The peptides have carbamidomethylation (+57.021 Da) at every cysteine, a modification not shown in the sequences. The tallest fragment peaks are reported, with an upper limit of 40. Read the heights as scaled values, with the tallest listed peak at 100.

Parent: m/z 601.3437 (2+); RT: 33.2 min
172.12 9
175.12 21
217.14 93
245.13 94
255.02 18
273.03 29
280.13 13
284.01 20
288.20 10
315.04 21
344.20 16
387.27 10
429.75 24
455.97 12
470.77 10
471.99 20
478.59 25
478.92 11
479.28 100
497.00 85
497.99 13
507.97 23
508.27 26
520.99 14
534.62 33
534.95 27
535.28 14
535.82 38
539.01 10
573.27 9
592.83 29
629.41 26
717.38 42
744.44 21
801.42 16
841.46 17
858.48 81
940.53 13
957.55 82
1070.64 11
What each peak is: 175.12 (y1 +R), 288.20 (y2 +L), 387.27 (y3 +V), 629.41 (y5 +NK), 744.44 (y6 +D), 858.48 (y7 +N), 429.75 (y7++), 957.55 (y8 +V), 479.28 (y8++), 1070.64 (y9 +L), 535.82 (y9++), 245.13 (b2 +ML), 344.20 (b3 +V), 573.27 (b5 +ND), 841.46 (y7-NH3), 940.53 (y8-NH3), 470.77 (y8-NH3++), 217.14 (a2), 592.83 (p-NH3++)
Top candidate: MLVNDNKVLR
Reliability: confident
Alternatives: none close
Mods: none
Error: +6.6 ppm
Backbone bonds with an ion: 8 of 9
Protein: EF-hand domain-containing protein 1 (EFHC1, Q5JVL4)
Precursor neutral mass: 1200.673 Da
Order not shown by the fragments: N6-K7

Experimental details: Organism of origin: Homo sapiens. Enzymatic digestion was performed using trypsin. Spectra were acquired by HCD fragmentation.